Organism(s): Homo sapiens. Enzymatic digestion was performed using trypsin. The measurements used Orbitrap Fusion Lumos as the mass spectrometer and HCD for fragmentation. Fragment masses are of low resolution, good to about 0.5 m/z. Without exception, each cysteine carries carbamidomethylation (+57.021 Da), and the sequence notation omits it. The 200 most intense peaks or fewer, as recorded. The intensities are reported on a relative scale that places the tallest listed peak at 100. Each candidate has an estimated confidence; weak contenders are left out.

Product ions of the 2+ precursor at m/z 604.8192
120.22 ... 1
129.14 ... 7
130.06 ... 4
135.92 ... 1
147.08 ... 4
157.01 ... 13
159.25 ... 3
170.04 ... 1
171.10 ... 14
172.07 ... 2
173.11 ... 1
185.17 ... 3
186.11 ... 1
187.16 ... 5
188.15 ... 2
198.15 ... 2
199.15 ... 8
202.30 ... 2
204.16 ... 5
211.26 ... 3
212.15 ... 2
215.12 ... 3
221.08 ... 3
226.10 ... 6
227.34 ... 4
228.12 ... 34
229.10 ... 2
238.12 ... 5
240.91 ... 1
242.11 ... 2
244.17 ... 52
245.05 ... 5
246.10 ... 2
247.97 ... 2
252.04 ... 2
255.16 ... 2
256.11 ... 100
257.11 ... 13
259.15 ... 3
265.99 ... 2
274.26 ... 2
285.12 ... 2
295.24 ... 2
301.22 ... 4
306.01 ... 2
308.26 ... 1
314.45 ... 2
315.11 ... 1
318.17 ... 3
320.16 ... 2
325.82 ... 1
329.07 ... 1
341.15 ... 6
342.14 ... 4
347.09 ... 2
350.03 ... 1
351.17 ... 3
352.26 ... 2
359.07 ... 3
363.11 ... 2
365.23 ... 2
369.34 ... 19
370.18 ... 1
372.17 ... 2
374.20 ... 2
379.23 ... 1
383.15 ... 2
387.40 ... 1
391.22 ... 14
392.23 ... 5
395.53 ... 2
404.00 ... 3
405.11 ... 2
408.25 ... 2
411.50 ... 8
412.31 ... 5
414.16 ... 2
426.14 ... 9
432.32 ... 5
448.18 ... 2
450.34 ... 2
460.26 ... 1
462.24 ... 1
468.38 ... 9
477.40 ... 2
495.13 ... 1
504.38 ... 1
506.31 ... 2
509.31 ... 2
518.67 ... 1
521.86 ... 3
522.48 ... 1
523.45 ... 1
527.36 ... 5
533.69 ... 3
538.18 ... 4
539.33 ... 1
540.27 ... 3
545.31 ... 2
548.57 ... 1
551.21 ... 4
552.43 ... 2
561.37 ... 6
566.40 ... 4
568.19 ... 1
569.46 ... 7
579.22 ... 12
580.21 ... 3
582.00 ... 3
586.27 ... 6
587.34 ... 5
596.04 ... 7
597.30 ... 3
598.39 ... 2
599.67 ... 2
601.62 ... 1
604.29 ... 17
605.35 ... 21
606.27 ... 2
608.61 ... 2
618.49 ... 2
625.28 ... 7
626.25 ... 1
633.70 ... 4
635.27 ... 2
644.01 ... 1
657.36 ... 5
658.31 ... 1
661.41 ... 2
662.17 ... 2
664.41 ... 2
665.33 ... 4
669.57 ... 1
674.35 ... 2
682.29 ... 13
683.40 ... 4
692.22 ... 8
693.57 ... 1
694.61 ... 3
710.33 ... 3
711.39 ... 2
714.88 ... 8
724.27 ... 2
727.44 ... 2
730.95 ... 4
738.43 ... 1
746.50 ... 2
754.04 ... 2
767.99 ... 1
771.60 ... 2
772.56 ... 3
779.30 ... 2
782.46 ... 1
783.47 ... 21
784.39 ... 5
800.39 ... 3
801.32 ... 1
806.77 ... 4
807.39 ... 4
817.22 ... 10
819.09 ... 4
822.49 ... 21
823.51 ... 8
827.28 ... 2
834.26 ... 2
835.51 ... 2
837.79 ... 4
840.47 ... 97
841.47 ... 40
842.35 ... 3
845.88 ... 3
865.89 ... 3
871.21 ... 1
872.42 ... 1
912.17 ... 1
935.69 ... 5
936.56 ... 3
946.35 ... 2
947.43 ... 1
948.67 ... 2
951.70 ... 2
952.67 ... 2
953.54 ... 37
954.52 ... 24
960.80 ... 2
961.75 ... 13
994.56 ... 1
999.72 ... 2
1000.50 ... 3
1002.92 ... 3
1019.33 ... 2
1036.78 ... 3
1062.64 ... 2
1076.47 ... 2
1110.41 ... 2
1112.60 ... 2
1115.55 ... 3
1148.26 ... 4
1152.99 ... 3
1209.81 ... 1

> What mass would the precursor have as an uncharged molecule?
It comes to 1207.624 Da, via (m/z − 1.00728) × 2.

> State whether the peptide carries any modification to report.
Reportable modification: yes; formylation on the N-terminus.

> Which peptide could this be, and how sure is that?
[+27.9949]-QVIGTGSFFPK (probable, 90%)

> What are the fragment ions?
147.08: y1
244.17: y2
391.22: y3
625.28: y5
682.29: y6
783.47: y7
840.47: y8
953.54: y9
157.01: b1
256.11: b2
369.34: b3
426.14: b4
527.36: b5
664.41: y6-H2O
665.33: y6-NH3
822.49: y8-H2O
468.38: y9-H2O(2+)
238.12: b2-H2O
351.17: b3-H2O
408.25: b4-H2O
800.39: b8-H2O
228.12: a2
370.18: b3 13C
626.25: y5 13C
683.40: y6 13C
784.39: y7 13C
801.32: b8-H2O 13C
823.51: y8-H2O 13C
841.47: y8 13C
954.52: y9 13C

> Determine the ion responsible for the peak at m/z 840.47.
The ion at m/z 840.47 is y8, corresponding to the last 8 residues (GTGSFFPK), charge 1+.

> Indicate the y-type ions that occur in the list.
y1, y2, y3, y5, y6, y7, y8 and y9.

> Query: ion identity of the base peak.
That's b2 at m/z 256.11, in other words the first 2 residues (QV), charge 1+.